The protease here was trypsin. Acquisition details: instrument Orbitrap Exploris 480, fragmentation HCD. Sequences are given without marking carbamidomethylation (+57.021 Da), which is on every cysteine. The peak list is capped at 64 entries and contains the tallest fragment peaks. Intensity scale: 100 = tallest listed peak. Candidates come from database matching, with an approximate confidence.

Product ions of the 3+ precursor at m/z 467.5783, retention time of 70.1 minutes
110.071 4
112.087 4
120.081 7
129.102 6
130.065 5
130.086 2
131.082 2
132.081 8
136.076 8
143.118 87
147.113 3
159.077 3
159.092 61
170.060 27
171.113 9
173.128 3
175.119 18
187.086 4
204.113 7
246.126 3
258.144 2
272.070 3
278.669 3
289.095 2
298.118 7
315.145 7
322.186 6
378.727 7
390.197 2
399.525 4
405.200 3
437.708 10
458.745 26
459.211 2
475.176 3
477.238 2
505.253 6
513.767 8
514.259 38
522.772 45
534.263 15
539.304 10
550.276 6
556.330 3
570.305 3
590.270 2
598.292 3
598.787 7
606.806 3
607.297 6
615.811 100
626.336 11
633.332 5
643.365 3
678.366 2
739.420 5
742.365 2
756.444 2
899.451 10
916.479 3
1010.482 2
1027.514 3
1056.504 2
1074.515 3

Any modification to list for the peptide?
No modifications to list.

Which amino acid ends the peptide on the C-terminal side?
R, arginine.

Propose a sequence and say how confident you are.
* GIWQCLSPQRR (0.99)

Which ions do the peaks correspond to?
| m/z | ion |
|---|---|
| 112.087 | imm(R-17) |
| 143.118 | a2 |
| 159.092 | imm(W) |
| 171.113 | b2 |
| 175.119 | y1 |
| 278.669 | y4(2+) |
| 289.095 | QC internal |
| 315.145 | WQ internal |
| 322.186 | y5(2+) |
| 378.727 | y6(2+) |
| 458.745 | y7(2+) |
| 475.176 | WQC internal |
| 513.767 | y8-18(2+) |
| 514.259 | y8-17(2+) |
| 522.772 | y8(2+) |
| 539.304 | y4-17 |
| 556.330 | y4 |
| 606.806 | y9-18(2+) |
| 607.297 | y9-17(2+) |
| 615.811 | y9(2+) |
| 626.336 | y5-17 |
| 643.365 | y5 |
| 739.420 | y6-17 |
| 756.444 | y6 |
| 899.451 | y7-17 |
| 916.479 | y7 |
| 1027.514 | y8-17 |

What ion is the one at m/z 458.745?
The peak at m/z 458.745 is assigned to y7(2+), which represents the last 7 residues (CLSPQRR), charge 2+.